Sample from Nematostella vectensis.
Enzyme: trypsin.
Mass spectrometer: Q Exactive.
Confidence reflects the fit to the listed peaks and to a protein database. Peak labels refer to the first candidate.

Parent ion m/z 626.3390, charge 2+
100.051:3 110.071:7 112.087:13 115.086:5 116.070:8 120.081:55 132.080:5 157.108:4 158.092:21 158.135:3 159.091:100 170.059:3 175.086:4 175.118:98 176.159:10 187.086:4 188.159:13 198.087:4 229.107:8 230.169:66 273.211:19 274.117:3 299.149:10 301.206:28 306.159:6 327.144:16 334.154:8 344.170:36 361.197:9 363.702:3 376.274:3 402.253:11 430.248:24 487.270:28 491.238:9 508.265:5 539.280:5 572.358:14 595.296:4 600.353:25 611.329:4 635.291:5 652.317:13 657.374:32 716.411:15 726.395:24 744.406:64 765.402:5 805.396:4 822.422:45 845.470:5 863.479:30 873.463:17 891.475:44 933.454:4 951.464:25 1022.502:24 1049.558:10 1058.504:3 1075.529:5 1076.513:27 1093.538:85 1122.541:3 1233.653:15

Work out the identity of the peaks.
y1 +R (175.118); y2 +W (361.197); y3 +F (508.265); y4 +S (595.296); y5 +G (652.317); y6 +I (765.402); y7 +G (822.422); y8 +E (951.464); b1 +[+229.1629]-A (301.206); b2 +E (430.248); b3 +G (487.270); b4 +I (600.353); b5 +G (657.374); b6 +S (744.406); b7 +F (891.475); y1-H2O (157.108); y1-NH3 (158.092); y2-NH3 (344.170); y3-NH3 (491.238); y5-NH3 (635.291); y7-NH3 (805.396); y8-H2O (933.454); b6-H2O (726.395); b7-H2O (873.463); a1 (273.211); a2 (402.253); a4 (572.358); a6 (716.411); a7 (863.479); int FW-CO (306.159); int FW (334.154); immonium R-NH3 (112.087); immonium F (120.081); immonium W (159.091); cleaved tag (230.169)

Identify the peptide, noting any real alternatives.
1. [+229.1629]-AEGIGSFWR 0.99

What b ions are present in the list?
b1, b2, b3, b4, b5, b6 and b7.

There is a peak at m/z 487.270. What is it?
m/z 487.270 = b3; the first 3 residues (AEG), charge 1+.